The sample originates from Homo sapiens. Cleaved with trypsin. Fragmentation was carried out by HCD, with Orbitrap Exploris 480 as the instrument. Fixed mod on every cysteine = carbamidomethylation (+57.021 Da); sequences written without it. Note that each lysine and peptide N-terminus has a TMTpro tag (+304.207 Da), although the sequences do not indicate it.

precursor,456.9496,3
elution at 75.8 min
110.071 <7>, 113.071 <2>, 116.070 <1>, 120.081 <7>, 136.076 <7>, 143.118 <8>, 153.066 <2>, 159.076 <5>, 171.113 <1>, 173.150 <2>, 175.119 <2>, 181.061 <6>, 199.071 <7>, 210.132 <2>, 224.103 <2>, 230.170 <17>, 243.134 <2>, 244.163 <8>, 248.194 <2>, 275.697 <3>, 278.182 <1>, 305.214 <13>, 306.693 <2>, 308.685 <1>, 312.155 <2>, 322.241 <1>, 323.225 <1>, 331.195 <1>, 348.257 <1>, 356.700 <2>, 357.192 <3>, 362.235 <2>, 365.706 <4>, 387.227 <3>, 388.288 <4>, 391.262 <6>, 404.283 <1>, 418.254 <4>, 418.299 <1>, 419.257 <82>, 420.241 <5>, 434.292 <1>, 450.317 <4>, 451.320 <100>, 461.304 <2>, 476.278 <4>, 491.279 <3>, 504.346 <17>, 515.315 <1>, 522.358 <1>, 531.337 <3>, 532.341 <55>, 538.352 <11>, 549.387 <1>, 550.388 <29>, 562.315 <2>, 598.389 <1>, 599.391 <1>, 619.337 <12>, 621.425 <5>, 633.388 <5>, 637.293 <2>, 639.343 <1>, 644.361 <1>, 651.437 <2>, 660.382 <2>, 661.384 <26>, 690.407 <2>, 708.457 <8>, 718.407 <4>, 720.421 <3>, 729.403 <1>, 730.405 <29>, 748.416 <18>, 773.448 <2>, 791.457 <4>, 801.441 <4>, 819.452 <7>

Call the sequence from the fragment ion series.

Precursor neutral mass is 1367.827 Da (m/z 456.9496, charge state 3+).

From the C-terminus, the y series, with water plus one proton (19.018) as its origin:
y1 451.320: +432.302 = K(+304.21)
y2 550.388: +99.068 = V
y3 621.425: +71.037 = A
y4 708.457: +87.032 = S
Last y ion to MH+: 660.38 = residues not identified by this step

With a proton (1.007) as the starting point, the b ladder from the N-terminus reads:
b1 419.257: +418.250 = N with the terminal +304.21
b2 532.341: +113.084 = L/I
b3 661.384: +129.043 = E
b4 748.416: +87.032 = S
b5 819.452: +71.036 = A
Whole peptide (MH+, less water) minus the last b ion: 531.37 = a mass that would fit K(+304.21) + V

So the match is NLESAVK, and its mass works out to 1367.827 Da. The mass differences alone cannot distinguish L from I.

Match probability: 99%
Ions assigned: [(143.118, "int. AV-CO"), (159.076, "int. SA"), (171.113, "int. AV"), (243.134, "int. LE"), (275.697, "y(2)++"), (305.214, "cleaved tag"), (391.262, "a(1)+"), (419.257, "b(1)+"), (434.292, "y(1)-NH3+"), (451.320, "y(1)+"), (504.346, "a(2)+"), (515.315, "b(2)-NH3+"), (532.341, "b(2)+"), (550.388, "y(2)+"), (621.425, "y(3)+"), (633.388, "a(3)+"), (644.361, "b(3)-NH3+"), (661.384, "b(3)+"), (708.457, "y(4)+"), (720.421, "a(4)+"), (730.405, "b(4)-H2O+"), (748.416, "b(4)+"), (791.457, "a(5)+"), (801.441, "b(5)-H2O+"), (819.452, "b(5)+")]